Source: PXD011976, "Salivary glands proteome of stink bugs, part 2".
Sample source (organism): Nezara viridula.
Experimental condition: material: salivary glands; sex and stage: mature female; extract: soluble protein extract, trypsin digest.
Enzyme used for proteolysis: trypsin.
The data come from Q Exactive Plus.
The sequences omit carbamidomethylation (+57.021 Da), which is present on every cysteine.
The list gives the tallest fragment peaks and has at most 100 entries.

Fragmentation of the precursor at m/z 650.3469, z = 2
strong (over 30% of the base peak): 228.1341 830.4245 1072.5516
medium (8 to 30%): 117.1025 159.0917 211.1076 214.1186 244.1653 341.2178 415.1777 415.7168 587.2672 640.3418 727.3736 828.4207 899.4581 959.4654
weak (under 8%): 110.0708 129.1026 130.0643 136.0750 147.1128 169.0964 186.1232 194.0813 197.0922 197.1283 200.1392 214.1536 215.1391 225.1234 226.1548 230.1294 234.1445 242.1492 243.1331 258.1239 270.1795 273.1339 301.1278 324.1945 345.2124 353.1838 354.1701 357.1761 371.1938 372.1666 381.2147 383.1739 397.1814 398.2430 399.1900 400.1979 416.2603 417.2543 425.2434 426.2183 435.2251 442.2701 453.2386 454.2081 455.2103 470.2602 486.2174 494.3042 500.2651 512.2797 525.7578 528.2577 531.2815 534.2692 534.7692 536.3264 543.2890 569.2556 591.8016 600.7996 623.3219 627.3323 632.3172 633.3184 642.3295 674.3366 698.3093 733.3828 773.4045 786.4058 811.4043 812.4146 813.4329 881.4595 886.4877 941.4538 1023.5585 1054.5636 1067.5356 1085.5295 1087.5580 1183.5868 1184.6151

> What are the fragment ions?
147.11 -> y1, 244.17 -> y2, 345.21 -> y3, 531.28 -> y5, 830.42 -> y8, 415.72 -> y8(2+), 959.47 -> y9, 1072.55 -> y10, 228.13 -> b2, 341.22 -> b3, 470.26 -> b4, 129.10 -> y1-H2O, 226.15 -> y2-H2O, 398.24 -> y4-H2O, 812.41 -> y8-H2O, 941.45 -> y9-H2O, 1183.59 -> y11-NH3, 591.80 -> y11-H2O(2+), 211.11 -> b2-NH3, 324.19 -> b3-NH3, 453.24 -> b4-NH3, 200.14 -> a2, 214.15 -> internal QL-CO, 215.14 -> internal LE-CO, 225.12 -> internal LE-H2O, 242.15 -> internal QL, 243.13 -> internal LE, 353.18 -> internal QLE-H2O, 371.19 -> internal QLE, 486.22 -> internal PTTDA, 587.27 -> internal PTTDAT

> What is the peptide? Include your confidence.
* VQLEPTTDATPK | 0.90
Likely interfering peptide: VNWATSPGNQPK, 2+, precursor 649.83. Ions: 214.12 -> b2, 400.20 -> b3, 543.29 -> y5, 640.34 -> y6, 727.37 -> y7, 828.42 -> y8, 899.46 -> y9, 1085.53 -> y10